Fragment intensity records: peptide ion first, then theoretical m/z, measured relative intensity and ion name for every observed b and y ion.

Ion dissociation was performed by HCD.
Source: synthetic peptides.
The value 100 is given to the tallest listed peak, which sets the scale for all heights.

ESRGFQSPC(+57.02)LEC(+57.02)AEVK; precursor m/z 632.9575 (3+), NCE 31
147.113: 55 y1
217.082: 8 b2
246.181: 41 y2
353.169: 6 b6^2
373.183: 8 b3
375.224: 9 y3
396.685: 11 b7^2
430.204: 5 b4
445.212: 10 b8^2
446.261: 18 y4
504.728: 6 y8^2
525.227: 9 b9^2
553.254: 88 y9^2
577.273: 34 b5
596.770: 3 y10^2
606.292: 54 y5
646.290: 7 b11^2
705.331: 60 b6
735.334: 74 y6
792.363: 100 b7
848.418: 69 y7
1008.449: 45 y8
1049.447: 14 b9
1105.502: 43 y9
1162.531: 3 b10
1192.534: 6 y10

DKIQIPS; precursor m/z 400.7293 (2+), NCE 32
203.103: 100 y2
243.140: 1 b4^2
244.129: 9 b2
316.187: 2 y3
357.213: 11 b3
485.272: 14 b4
598.356: 5 b5

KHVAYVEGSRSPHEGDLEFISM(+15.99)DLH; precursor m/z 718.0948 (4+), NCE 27
156.077: 61 y1
266.161: 12 b2
269.161: 22 y2
309.631: 3 y5^2
365.230: 7 b3
366.173: 7 y6^2
384.188: 6 y3
439.707: 11 y7^2
483.585: 5 b13^3
526.599: 8 b14^3
531.223: 6 y4
545.606: 7 b15^3
583.948: 54 b16^3
607.817: 3 b11^2
618.255: 69 y5
621.643: 23 b17^3
664.657: 100 b18^3
713.680: 37 b19^3
724.873: 13 b13^2
731.339: 38 y6
751.375: 9 b20^3
780.385: 4 b21^3
789.395: 4 b14^2
812.038: 3 y21^3
827.441: 4 b7
835.717: 10 y22^3
867.739: 14 b23^3
868.739: 26 y23^3
875.419: 14 b16^2
878.408: 36 y7
914.426: 29 y24^3
931.961: 8 b17^2
996.482: 35 b18^2
1007.450: 13 y8
1070.016: 15 b19^2
1120.534: 3 y9
1126.558: 4 b20^2
1292.583: 3 y11
1301.106: 3 b23^2

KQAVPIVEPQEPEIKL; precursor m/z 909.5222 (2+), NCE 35
257.161: 31 b2
260.197: 56 y2
328.198: 35 b3
373.281: 21 y3
427.266: 100 b4
502.324: 2 y4
524.319: 4 b5
599.376: 89 y5
637.403: 14 b6
696.393: 2 y12^2
728.419: 13 y6
736.472: 15 b7
856.477: 3 y7
865.514: 29 b8
953.530: 99 y8
1082.573: 17 y9
1090.625: 3 b10
1181.641: 10 y10
1219.668: 9 b11
1294.725: 3 y11
1391.778: 73 y12
1445.763: 2 b13
1561.884: 2 y14

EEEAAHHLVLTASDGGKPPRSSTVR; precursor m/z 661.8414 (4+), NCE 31
175.119: 8 y1
259.092: 10 b2
381.219: 6 y11^3
388.135: 3 b3
402.667: 4 b7^2
419.562: 4 y12^3
448.572: 12 y13^3
450.257: 10 y8^2
459.209: 22 b8^2
472.251: 10 y14^3
505.934: 16 y15^3
508.743: 31 b9^2
514.304: 2 y9^2
542.815: 6 y10^2
543.629: 10 y16^3
549.299: 1 y5
565.285: 19 b10^2
571.325: 62 y11^2
576.651: 4 y17^3
614.346: 2 y18^3
615.809: 8 b11^2
628.839: 41 y12^2
651.328: 4 b12^2
660.032: 9 y19^3
667.268: 3 b6
672.355: 100 y13^2
694.844: 2 b13^2
699.355: 4 b20^3
705.719: 13 y20^3
707.873: 73 y14^2
729.398: 7 y21^3
752.357: 2 b14^2
753.077: 16 y22^3
758.397: 100 y15^2
796.091: 23 y23^3
804.327: 9 b7
814.939: 64 y16^2
839.105: 4 y24^3
864.474: 17 y17^2
917.411: 6 b8
921.016: 7 y18^2
989.545: 5 y19^2
1016.480: 9 b9
1129.564: 3 b10
1301.648: 1 b12

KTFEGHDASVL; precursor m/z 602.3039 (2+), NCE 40
132.102: 74 y1
230.150: 12 b2
231.170: 16 y2
350.674: 24 b6^2
408.188: 100 b7^2
443.706: 36 b8^2
487.222: 14 b9^2
487.733: 8 y9^2
563.282: 7 b5
700.341: 15 b6
815.368: 13 b7
886.405: 6 b8
973.437: 14 b9

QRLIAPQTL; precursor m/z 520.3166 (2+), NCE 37
132.102: 12 y1
233.150: 20 y2
256.171: 1 b4^2
285.167: 8 b2
291.690: 3 b5^2
340.216: 3 b6^2
398.251: 8 b3
454.769: 1 b8^2
458.261: 3 y4
511.335: 23 b4
582.372: 100 b5
679.425: 3 b6
807.484: 25 b7
908.531: 2 b8

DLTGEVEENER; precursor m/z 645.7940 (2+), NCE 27
175.119: 10 y1
229.118: 52 b2
304.162: 4 y2
330.166: 25 b3
387.187: 12 b4
388.183: 3 y6^2
418.204: 13 y3
481.215: 4 y8^2
516.230: 18 b5
531.739: 39 y9^2
547.247: 29 y4
615.298: 10 b6
676.290: 100 y5
775.358: 91 y6
904.401: 32 y7
961.422: 100 y8

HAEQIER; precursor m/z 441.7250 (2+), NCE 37
175.119: 75 y1
209.103: 49 b2
304.162: 4 y2
545.304: 24 y4
674.347: 51 y5
745.384: 100 y6

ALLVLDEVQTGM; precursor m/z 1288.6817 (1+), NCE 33
150.058: 2 y1
185.128: 28 b2
207.080: 4 y2
298.213: 100 b3
308.127: 3 y3
397.281: 57 b4
436.186: 5 y4
510.365: 11 b5
535.254: 1 y5
625.392: 11 b6
754.435: 15 b7
853.503: 3 b8

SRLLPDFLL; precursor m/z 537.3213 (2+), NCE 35
132.102: 11 y1
244.140: 1 b2
245.186: 9 y2
284.184: 1 b5^2
341.698: 1 b6^2
357.224: 1 b3
415.232: 6 b7^2
470.309: 16 b4
604.334: 1 y5
682.388: 100 b6
829.457: 94 b7
942.541: 15 b8

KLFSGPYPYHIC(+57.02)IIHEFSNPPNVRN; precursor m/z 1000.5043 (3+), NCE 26
133.061: 11 y1
242.186: 14 b2
389.255: 10 b3
476.287: 15 b4
533.308: 20 b5
595.803: 15 b10^2
599.326: 13 y5
655.815: 36 y11^2
696.379: 100 y6
732.361: 30 b12^2
788.903: 42 b13^2
793.424: 21 b7
810.422: 28 y7
845.445: 35 b14^2
848.915: 16 y14^2
897.454: 36 y8
905.457: 15 y15^2
913.974: 61 b15^2
978.495: 76 b16^2
1044.522: 33 y9
1052.030: 28 b17^2
1095.546: 18 b18^2
1104.044: 41 y18^2
1152.567: 67 b19^2
1173.565: 33 y10
1234.102: 38 y20^2
1262.613: 39 y21^2
1306.129: 24 y22^2
1306.641: 25 b22^2
1310.624: 22 y11
1379.663: 19 y23^2

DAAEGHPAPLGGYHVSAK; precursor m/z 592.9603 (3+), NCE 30
147.113: 22 y1
187.071: 100 b2
218.150: 3 y2
258.108: 35 b3
271.158: 8 y5^2
305.182: 25 y3
352.690: 6 y6^2
375.164: 14 b8^2
381.201: 10 y7^2
404.250: 14 y4
409.711: 17 y8^2
423.691: 17 b9^2
514.780: 84 y10^2
541.309: 20 y5
550.298: 8 y11^2
581.231: 23 b6
598.825: 45 y12^2
667.354: 13 y13^2
695.865: 20 y14^2
704.373: 15 y6
736.849: 5 b15^2
749.321: 49 b8
760.386: 36 y15^2
761.394: 23 y7
795.905: 99 y16^2
815.884: 8 b17^2
818.416: 67 y8
831.423: 25 y17^2
931.500: 11 y9
959.458: 8 b10
1028.552: 40 y10
1073.501: 7 b12
1196.642: 40 y12
1236.564: 4 b13